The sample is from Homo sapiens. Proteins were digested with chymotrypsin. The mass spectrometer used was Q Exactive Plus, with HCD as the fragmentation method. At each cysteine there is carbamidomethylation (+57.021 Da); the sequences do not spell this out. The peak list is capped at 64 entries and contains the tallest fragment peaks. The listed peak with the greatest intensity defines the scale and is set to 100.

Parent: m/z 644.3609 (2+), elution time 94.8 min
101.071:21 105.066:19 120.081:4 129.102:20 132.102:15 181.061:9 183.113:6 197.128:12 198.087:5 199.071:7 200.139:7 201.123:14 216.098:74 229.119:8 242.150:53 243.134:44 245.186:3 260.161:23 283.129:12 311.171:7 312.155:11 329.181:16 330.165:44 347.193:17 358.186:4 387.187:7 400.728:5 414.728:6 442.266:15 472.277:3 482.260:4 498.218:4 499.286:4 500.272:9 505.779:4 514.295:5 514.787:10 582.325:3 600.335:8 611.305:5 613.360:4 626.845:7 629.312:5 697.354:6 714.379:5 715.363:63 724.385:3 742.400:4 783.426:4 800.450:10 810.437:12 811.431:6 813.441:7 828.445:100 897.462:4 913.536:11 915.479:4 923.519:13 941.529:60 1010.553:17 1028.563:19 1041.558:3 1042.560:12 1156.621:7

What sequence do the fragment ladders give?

A precursor at m/z 644.3609 with charge 2+ means a neutral mass of 1286.707 Da.

Series: y; read from: C-terminus; start: water plus a proton (19.018):
y1 132.102: +113.084 = L/I
y2 260.161: +128.059 = Q
y3 347.193: +87.032 = S
From: last y ion; to: whole peptide (MH+); difference: 940.52 = a gap, not read here

b ions, from the N-terminus, starting at a proton (1.007):
b2 200.139: +199.132 = a gap (could be A + K, in either order)
b3 329.181: +129.042 = E
b4 442.266: +113.085 = L/I
b5 499.286: +57.020 = G
b6 600.335: +101.049 = T
b7 715.363: +115.028 = D
b8 828.445: +113.082 = L/I
b9 941.529: +113.084 = L/I
b10 1028.563: +87.034 = S
b11 1156.621: +128.058 = Q
From the final b ion to the full peptide (MH+, water subtracted): 113.08 = L/I

Reading, N- to C-terminus: [gap 199.132]ELGTDLLSQL (unresolved stretches are given as masses). I and L are not distinguished.

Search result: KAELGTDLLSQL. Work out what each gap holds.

199.132 Da is KA, whose residues add up to 199.132.
Whole peptide: calculated 1286.708 Da, measured 1286.707.

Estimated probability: 99%
Fragment annotation: immonium Q (101.07); y1 (132.10); b2-NH3 (183.11); int. SQ-H2O (198.09); b2 (200.14); int. LS (201.12); int. SQ (216.10); int. DL (229.12); y2-H2O (242.15); y2-NH3 (243.13); y2 (260.16); b3-H2O (311.17); b3-NH3 (312.16); b3 (329.18); y3-NH3 (330.17); y3 (347.19); b7++ (358.19); int. LGTD (387.19); b8++ (414.73); b4 (442.27); b5-NH3 (482.26); b5 (499.29); b10-H2O++ (505.78); b10++ (514.79); b6-H2O (582.33); b6 (600.34); b7-H2O (697.35); b7 (715.36); a8 (800.45); b8-H2O (810.44); b8 (828.45); a9 (913.54); b9-H2O (923.52); b9 (941.53); b10-H2O (1010.55); b10 (1028.56); b11 (1156.62)